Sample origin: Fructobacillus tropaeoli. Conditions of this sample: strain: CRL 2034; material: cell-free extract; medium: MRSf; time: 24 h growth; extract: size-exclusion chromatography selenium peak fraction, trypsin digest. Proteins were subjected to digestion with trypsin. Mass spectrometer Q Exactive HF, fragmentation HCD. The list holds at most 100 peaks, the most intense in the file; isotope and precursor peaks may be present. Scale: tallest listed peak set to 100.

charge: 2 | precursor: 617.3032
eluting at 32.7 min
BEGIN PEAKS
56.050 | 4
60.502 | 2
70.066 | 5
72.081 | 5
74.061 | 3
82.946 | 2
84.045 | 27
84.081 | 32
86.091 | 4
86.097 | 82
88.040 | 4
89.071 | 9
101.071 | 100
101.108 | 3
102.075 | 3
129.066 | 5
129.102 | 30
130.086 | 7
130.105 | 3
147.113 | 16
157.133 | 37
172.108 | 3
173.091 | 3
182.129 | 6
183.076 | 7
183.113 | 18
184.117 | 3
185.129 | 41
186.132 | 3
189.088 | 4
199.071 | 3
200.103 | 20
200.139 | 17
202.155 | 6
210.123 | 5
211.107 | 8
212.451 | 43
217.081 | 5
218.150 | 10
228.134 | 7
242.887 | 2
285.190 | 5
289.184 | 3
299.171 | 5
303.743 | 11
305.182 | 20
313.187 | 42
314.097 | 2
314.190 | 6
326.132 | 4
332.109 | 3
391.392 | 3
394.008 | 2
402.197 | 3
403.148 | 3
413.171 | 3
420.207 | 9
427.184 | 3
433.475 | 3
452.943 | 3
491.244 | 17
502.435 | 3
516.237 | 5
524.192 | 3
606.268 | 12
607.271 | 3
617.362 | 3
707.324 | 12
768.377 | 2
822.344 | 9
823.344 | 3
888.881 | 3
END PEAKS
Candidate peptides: {"LAQVDTDADSAK": "confident, 99%"}
Modifications: none
Monoisotopic mass: 1232.5885 Da
Precursor error: +2.7 ppm
Matched intensity: 77%
Cleavages seen: 10 of 11
Protein's organism: Fructobacillus tropaeoli
Measured neutral mass: 1232.592 Da
Order taken from the database: L1-A2
Fragment annotation:
imm V: 72.08
imm T: 74.06
imm Q-NH3: 84.05
imm K-NH3: 84.08
imm L/I: 86.10
imm D: 88.04
imm Q: 101.07
imm K: 101.11
imm Q+i: 102.08
y1-H2O: 129.10
y1-NH3: 130.09
y1-H2O+i: 130.11
y1: 147.11
a2: 157.13
int. AQ-CO: 172.11
b2: 185.13
b2+i: 186.13
int. DT-CO: 189.09
int. DT-H2O: 199.07
int. AQ: 200.10
y2-H2O: 200.14
int. DT: 217.08
y2: 218.15
int. QV: 228.13
a3: 285.19
int. AQV: 299.17
y3: 305.18
b3: 313.19
int. DTD-H2O: 314.10
b3+i: 314.19
int. DTD: 332.11
y4-H2O: 402.20
int. DTDA: 403.15
y4: 420.21
y5: 491.24
y10-H2O(2+): 516.24
y6: 606.27
y6+i: 607.27
y7: 707.32
y8: 822.34
y8+i: 823.34